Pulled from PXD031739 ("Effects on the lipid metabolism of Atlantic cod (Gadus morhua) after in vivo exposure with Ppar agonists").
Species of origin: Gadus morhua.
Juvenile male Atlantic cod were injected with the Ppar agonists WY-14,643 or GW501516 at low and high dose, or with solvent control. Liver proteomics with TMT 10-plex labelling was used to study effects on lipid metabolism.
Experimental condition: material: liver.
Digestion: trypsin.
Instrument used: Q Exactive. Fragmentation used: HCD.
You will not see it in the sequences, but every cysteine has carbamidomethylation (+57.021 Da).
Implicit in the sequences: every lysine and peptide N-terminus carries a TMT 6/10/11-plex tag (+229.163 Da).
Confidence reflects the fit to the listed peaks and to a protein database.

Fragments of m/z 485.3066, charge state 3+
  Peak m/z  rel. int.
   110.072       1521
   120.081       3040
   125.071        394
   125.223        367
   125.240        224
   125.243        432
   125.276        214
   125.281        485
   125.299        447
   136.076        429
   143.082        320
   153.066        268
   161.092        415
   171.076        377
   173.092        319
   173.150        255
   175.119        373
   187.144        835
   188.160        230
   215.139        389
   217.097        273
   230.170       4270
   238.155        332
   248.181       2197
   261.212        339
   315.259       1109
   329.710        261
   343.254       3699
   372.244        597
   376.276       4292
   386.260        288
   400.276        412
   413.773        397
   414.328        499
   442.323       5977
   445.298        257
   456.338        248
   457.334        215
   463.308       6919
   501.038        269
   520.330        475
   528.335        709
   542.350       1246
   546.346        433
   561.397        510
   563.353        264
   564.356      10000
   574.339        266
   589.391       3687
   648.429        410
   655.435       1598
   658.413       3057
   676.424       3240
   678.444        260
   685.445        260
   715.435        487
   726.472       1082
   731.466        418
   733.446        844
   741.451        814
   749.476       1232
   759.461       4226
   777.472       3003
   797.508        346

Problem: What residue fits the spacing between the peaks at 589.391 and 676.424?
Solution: For a gap of 87.033, the match is serine (S), with residue mass 87.032.

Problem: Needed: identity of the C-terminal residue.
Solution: Lysine, symbol K.

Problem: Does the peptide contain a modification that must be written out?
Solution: No.

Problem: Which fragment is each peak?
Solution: [(120.081, "immonium F"), (187.144, "int TI-CO"), (215.139, "int TI"), (230.170, "intact tag"), (315.259, "a1"), (343.254, "b1"), (376.276, "y1"), (414.328, "a2"), (442.323, "b2"), (445.298, "y2-H2O"), (463.308, "y2"), (546.346, "y3-H2O"), (561.397, "a3"), (564.356, "y3"), (589.391, "b3"), (648.429, "a4"), (658.413, "b4-H2O"), (676.424, "b4"), (749.476, "a5"), (759.461, "b5-H2O"), (777.472, "b5")]

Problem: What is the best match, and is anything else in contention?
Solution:
- LVFSTITSK	firm, 99%

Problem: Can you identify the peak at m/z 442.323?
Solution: The ion at m/z 442.323 is b2, corresponding to the first 2 residues (LV), charge 1+.

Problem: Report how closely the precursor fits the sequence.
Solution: A theoretical m/z of 485.3059 puts the error at +1.5 ppm.

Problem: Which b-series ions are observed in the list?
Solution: b1, b2, b3, b4 and b5.

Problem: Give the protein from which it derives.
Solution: Proteasome 26S subunit, ATPase 4 (A0A8C5FCZ0), residues 405 to 413 (shared; other genes: 2).